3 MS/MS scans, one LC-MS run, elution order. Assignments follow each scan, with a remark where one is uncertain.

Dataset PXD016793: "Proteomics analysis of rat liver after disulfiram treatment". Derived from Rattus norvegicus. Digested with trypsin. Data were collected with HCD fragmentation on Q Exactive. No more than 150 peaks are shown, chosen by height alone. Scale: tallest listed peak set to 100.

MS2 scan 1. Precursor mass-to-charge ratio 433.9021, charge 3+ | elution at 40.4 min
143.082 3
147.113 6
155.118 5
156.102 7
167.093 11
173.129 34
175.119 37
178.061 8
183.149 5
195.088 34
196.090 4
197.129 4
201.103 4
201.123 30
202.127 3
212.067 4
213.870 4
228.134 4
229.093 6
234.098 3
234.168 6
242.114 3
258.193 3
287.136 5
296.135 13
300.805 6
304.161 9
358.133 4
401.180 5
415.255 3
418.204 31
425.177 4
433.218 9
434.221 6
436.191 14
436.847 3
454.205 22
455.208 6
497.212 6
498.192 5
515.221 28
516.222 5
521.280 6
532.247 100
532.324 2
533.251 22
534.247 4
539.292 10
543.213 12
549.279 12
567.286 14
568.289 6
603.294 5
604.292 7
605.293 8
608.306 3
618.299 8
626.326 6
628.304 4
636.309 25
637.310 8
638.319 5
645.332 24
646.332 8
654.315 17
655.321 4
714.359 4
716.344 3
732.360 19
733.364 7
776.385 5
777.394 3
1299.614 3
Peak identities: nothing assigned
Sequences that fit: no peptide assigned
Measured neutral mass: 1298.684 Da
Part of the spectrum fits: GHTTGLSLNNER (3+), giving 175.119 (y1), 195.088 (b2), 296.135 (b3), 304.161 (y2), 418.204 (y3), 454.205 (b5), 532.247 (y4), 567.286 (b6), 645.332 (y5), 732.360 (y6)

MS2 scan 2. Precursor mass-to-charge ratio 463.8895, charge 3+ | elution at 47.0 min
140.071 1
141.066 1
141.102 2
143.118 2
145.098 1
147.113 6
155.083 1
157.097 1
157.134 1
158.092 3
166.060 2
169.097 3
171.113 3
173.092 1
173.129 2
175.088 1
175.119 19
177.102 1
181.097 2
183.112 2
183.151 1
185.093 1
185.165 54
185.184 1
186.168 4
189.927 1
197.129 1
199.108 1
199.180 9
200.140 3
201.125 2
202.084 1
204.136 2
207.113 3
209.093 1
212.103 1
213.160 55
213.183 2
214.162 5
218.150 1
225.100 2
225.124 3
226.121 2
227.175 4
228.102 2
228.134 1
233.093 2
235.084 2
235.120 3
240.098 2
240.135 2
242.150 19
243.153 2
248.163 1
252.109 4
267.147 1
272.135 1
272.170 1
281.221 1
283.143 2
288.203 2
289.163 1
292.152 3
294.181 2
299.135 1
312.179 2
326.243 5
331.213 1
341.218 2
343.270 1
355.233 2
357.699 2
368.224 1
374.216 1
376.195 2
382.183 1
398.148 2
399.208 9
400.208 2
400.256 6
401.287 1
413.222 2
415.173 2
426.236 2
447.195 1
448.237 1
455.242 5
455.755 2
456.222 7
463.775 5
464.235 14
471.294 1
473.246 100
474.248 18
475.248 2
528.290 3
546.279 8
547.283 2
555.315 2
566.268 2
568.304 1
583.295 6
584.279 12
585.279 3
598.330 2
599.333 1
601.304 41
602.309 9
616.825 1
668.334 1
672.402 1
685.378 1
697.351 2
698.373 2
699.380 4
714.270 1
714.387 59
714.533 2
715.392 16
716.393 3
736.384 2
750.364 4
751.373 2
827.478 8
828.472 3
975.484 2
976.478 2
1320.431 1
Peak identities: 175.119 (y1), 312.179 (y2), 399.208 (y3), 546.279 (y4), 750.364 (y6), 975.484 (y8), 415.173 (b3), 158.092 (y1-NH3), 382.183 (y3-NH3), 398.148 (b3-NH3), 400.208 (y3 13C), 547.283 (y4 13C), 751.373 (y6 13C)
Sequences that fit:
1) YNHPQGFFSHR [55%]
Measured neutral mass: 1388.647 Da

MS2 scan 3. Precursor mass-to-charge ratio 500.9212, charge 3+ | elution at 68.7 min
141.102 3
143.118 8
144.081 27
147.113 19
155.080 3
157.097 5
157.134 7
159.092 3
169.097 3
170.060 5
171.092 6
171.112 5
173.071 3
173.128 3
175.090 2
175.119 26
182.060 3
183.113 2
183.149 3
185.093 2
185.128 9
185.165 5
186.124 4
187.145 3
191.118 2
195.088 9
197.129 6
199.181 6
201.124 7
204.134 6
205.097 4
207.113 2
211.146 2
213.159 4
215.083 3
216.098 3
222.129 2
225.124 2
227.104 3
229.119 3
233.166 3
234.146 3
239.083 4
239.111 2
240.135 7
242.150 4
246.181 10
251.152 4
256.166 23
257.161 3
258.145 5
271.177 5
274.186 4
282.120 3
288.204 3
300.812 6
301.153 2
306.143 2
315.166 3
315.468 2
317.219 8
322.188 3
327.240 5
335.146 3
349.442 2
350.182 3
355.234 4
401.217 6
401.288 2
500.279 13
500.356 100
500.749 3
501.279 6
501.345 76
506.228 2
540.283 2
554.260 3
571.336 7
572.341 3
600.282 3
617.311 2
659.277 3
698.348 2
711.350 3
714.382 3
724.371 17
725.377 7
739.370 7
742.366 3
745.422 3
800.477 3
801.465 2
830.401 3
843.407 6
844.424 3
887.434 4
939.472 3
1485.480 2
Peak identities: nothing assigned
Sequences that fit: none found
Measured neutral mass: 1499.742 Da